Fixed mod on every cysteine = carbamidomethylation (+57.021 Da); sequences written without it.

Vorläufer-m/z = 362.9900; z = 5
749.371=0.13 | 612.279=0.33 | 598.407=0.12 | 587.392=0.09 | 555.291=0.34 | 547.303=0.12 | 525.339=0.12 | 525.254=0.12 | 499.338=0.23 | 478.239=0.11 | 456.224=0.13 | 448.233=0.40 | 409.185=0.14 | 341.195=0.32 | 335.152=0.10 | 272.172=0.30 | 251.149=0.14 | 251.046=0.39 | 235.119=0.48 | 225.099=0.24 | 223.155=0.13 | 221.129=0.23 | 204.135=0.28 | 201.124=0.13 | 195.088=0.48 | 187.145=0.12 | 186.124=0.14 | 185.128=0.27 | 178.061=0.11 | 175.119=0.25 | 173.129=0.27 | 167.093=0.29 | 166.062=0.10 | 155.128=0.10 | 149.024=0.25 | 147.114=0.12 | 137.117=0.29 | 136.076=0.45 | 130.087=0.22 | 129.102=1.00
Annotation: {"147.114": "y1", "204.135": "y2", "341.195": "y3", "456.224": "y4", "555.291": "y5", "749.371": "y7", "478.239": "b4", "129.102": "y1-H2O", "130.087": "y1-NH3", "186.124": "y2-H2O"}
Shortlist:
1. DKPHVN(+0.98)VGTIGHVDHGK, very likely, 90%
Mods: deamidation on N6 | Chemical formula: C78H123N25O25 | Calculated monoisotopic mass: 1809.9122 Da | Bonds covered: 7 of 16 | Protein: Elongation factor Tu, mitochondrial (TUFM, P49411) | Residues: 57-73 | Neutral mass: 1809.914 Da

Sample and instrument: This one is from Homo sapiens. The sample: material: eutopic endometrial stromal cells; method: SILAC spike-in standard, Q Exactive LC-MS/MS. Protease for the digest: trypsin. Peptide fragmentation: HCD.